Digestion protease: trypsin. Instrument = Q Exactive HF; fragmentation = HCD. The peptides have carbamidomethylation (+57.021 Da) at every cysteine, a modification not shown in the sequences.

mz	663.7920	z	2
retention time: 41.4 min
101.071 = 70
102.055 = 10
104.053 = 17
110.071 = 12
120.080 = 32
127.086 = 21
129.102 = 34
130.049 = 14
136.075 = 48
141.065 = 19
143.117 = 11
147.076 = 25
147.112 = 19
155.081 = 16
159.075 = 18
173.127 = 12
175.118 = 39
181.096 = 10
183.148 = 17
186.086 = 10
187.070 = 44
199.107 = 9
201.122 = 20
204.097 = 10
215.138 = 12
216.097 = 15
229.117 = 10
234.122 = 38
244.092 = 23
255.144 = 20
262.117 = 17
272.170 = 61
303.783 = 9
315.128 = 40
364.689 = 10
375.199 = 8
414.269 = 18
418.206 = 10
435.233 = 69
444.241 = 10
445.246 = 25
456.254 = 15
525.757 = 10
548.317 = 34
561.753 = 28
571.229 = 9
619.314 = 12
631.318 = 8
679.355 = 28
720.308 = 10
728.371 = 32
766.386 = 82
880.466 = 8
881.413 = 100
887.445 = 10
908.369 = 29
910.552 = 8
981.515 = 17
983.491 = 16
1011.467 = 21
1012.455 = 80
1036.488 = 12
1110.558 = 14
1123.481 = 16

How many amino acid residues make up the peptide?
11 amino acid residues.

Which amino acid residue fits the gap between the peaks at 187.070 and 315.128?
Spacing 128.058 -> glutamine (Q), residue mass 128.059.

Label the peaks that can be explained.
ion	m/z
y1	175.118
y2	272.170
y3	435.233
y4	548.317
y5	679.355
y6	766.386
y7	881.413
y8	1012.455
b2	187.070
b3	315.128
y2-17	255.144
y3-17	418.206
y9-17	1123.481
y9-18^2+	561.753
a2	159.075
int DQ-28	216.097
int DQ	244.092
imm. Q	101.071
imm. M	104.053
imm. Y	136.075

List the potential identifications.
ADQMDSMIYPR - 99%

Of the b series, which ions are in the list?
b2 and b3.